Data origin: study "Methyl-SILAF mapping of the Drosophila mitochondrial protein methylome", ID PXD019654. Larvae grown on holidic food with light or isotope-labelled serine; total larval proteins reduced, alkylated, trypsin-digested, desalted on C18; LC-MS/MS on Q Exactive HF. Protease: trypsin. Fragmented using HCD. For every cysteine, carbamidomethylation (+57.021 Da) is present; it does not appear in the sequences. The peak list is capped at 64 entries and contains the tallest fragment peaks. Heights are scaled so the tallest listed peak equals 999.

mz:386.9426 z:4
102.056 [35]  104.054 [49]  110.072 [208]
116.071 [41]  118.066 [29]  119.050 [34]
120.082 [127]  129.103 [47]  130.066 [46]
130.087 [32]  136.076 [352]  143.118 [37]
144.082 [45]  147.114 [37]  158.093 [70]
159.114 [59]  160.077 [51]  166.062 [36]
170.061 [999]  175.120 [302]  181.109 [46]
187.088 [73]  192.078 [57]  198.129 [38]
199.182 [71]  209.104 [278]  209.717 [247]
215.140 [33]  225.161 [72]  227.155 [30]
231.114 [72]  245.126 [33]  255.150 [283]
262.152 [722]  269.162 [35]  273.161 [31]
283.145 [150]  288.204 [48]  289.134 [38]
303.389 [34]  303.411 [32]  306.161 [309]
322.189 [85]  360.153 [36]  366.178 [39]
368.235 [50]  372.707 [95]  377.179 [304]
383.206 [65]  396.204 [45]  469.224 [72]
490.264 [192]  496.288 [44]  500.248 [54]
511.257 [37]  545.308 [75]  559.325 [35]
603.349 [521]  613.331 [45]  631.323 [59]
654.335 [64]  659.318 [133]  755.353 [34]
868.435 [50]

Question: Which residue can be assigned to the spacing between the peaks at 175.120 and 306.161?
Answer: Gap of 131.041 observed, consistent with residue mass 131.040 for methionine (M).

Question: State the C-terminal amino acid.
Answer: That is arginine (R).

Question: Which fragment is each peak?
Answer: imm(M) 104.054, imm(H) 110.072, imm(F) 120.082, imm(Y) 136.076, y1-NH3 158.093, y1 175.120, a2 181.109, b2 209.104, y2-NH3 289.134, y2 306.161, b3 322.189, b7²⁺ 396.204, y3 469.224, b6 654.335

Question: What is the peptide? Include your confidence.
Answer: AHIFGQHVADYMR
Probability correct: 99%

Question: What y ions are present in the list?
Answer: y1, y2 and y3.